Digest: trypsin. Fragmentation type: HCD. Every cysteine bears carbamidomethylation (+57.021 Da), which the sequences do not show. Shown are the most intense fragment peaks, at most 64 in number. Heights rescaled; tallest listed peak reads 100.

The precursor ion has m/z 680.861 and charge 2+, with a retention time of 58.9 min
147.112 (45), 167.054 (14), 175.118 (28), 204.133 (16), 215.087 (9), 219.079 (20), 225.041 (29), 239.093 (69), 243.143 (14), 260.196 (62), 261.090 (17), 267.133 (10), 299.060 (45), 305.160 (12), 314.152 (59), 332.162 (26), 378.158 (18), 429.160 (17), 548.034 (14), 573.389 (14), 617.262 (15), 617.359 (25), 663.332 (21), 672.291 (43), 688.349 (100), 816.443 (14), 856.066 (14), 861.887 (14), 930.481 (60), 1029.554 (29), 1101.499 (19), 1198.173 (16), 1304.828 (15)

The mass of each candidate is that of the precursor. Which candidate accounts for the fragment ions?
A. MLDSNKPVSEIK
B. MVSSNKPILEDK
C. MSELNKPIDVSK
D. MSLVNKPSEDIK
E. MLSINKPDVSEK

D = MSLVNKPSEDIK. Matching b and y ions: 2 for A, 2 for B, 2 for C, 8 for D and 3 for E.

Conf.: secure
Fragment annotation:
147.11: y1
219.08: b2
243.14: internal NK
260.20: y2
314.15: b3-H2O
332.16: b3
429.16: internal PSED
688.35: y6
816.44: y7
930.48: y8
1029.55: y9